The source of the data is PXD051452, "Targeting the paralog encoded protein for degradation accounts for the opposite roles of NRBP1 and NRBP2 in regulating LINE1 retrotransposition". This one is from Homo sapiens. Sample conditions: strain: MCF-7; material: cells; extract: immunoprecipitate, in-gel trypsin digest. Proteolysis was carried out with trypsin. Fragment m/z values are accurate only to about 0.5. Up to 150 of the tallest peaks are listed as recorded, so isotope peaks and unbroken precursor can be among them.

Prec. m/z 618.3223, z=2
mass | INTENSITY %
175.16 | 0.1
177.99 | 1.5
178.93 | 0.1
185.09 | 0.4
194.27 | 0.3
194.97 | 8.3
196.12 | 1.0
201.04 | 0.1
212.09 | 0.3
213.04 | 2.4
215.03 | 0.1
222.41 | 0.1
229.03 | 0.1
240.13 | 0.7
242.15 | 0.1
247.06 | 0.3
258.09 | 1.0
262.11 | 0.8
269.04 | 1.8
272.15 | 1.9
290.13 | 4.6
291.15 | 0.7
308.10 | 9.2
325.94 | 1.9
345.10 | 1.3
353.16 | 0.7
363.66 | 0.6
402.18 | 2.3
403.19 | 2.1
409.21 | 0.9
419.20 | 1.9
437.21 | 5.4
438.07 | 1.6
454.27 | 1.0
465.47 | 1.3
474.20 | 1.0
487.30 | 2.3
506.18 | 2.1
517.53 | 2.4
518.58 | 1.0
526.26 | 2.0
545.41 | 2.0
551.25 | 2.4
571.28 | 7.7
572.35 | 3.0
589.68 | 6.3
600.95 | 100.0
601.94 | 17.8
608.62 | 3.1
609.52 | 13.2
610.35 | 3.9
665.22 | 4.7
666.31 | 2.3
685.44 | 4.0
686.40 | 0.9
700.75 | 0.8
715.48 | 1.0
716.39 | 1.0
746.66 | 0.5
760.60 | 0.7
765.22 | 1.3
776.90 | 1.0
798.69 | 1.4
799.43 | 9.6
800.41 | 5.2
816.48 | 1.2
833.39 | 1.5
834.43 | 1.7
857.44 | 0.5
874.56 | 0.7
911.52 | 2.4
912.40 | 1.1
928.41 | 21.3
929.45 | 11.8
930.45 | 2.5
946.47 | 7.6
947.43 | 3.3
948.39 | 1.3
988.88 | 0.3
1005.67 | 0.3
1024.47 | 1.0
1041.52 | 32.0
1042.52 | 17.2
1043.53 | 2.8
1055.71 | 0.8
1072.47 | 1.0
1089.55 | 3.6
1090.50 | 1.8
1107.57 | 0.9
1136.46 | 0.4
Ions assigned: 403.19 y3 +LE[+14.0157]K, 571.28 y5 +PA, 685.44 y6 +N, 799.43 y7 +N, 928.41 y8 +E, 1041.52 y9 +L, 589.68 y10++ +H, 194.97 b2 +GH, 308.10 b3 +L, 437.21 b4 +E, 551.25 b5 +N, 665.22 b6 +N, 946.47 b9 +PAL, 1089.55 b10 +E[+14.0157], 911.52 y8-NH3, 609.52 p-H2O++, 438.07 b4 13C, 572.35 y5 13C, 666.31 b6 13C, 686.40 y6 13C, 800.41 y7 13C, 912.40 y8-NH3 13C, 947.43 b9 13C, 1042.52 y9 13C, 1090.50 b10 13C
Possible peptides:
  GHLENNPALE[+14.0157]K: fairly confident
Molecular formula: C53H86N16O18; Calculated mass: 1234.6306 Da; Mass error: -0.4 ppm; Intensity explained: 46%